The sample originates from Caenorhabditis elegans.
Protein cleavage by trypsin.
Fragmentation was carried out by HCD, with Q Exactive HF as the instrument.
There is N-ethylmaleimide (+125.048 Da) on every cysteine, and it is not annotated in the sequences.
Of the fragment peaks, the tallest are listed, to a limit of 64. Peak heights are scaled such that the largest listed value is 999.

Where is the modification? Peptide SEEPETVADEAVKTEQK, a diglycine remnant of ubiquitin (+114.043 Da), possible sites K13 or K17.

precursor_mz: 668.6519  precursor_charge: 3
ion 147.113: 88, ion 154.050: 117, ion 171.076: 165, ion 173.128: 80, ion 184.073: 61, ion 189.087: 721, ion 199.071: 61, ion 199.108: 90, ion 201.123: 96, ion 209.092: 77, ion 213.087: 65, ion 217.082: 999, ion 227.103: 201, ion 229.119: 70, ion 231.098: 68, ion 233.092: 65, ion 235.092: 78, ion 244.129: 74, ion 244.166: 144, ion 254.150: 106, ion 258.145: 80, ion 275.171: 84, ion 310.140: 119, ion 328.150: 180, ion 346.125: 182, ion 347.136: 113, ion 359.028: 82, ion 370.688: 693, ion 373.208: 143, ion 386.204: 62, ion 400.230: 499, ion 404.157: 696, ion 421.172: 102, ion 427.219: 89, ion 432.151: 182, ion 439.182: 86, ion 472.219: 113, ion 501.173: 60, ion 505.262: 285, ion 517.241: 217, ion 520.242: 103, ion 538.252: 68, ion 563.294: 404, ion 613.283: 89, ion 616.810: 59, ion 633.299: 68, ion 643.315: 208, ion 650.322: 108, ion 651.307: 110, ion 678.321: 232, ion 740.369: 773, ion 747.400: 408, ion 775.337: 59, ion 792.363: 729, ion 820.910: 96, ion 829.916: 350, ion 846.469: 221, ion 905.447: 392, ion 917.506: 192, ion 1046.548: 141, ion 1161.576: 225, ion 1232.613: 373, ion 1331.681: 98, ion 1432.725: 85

Placement on K13 fits y1 at 147.113, y2 at 275.171 and y4 at 505.262; placement on K17 does not. The peptide is SEEPETVADEAVK(gg)TEQK, with the modification on K13.

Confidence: 99%
Peak identities: 147.113 -> y1, 173.128 -> int TV-CO, 189.087 -> a2, 199.071 -> b2-H2O, 199.108 -> int EP-CO, 201.123 -> int TV, 209.092 -> int EP-H2O, 213.087 -> int ET-H2O, 217.082 -> b2, 227.103 -> int EP, 231.098 -> int ET, 244.129 -> y4-H2O^2, 258.145 -> y2-NH3, 275.171 -> y2, 310.140 -> int PET-H2O, 328.150 -> int PET, 346.125 -> b3, 386.204 -> y3-H2O, 427.219 -> int PETV, 505.262 -> y4, 613.283 -> int PETVAD, 616.810 -> y10^2, 747.400 -> y5, 792.363 -> b14-NH3^2, 820.910 -> y14-H2O^2, 829.916 -> y14^2, 846.469 -> y6, 917.506 -> y7, 1046.548 -> y8, 1161.576 -> y9, 1232.613 -> y10, 1331.681 -> y11, 1432.725 -> y12